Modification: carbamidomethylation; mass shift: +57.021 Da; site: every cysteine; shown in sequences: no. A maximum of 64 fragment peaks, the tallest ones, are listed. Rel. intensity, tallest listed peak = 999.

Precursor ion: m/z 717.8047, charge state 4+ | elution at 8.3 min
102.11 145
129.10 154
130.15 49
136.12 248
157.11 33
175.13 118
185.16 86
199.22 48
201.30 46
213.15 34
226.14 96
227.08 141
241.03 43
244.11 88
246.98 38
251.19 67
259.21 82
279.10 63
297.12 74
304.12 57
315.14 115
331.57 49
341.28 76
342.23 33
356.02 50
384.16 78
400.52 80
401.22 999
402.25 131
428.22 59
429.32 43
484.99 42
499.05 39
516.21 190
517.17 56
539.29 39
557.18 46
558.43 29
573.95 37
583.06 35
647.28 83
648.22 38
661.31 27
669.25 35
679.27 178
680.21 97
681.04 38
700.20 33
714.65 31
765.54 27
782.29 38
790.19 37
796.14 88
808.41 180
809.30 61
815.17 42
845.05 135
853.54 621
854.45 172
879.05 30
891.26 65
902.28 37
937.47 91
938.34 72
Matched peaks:
- y1, 175.13
- y2, 304.12
- y3, 401.22
- y4, 516.21
- y5, 679.27
- y6, 808.41
- y7, 937.47
- b2, 244.11
- b3, 315.14
- b4, 428.22
- b5++, 279.10
- b13++, 796.14
- b14++, 853.54
- y1-H2O, 157.11
- y3-NH3, 384.16
- y5-H2O, 661.31
- b2-H2O, 226.14
- b2-NH3, 227.08
- b3-H2O, 297.12
- b5-H2O, 539.29
- immonium Y, 136.12
- y3 M+1, 402.25
- y4 M+1, 517.17
- y5 M+1, 680.21
- y6 M+1, 809.30
Leading candidate: DKALEEEEDDRPYDPEEEYDPER (prob. 99%)
Chemical formula: C120H174N30O52 | Calculated mass: 2867.1893 Da | Mass error: +0.1 ppm | Share of listed intensity explained: 64% | Measured neutral mass: 2867.190 Da

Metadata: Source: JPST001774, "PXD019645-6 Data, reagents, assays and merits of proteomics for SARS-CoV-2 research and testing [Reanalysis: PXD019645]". The peptides result from digestion with trypsin. Mass spectrometer: Orbitrap Fusion Lumos. Fragment tolerance: 0.5 m/z.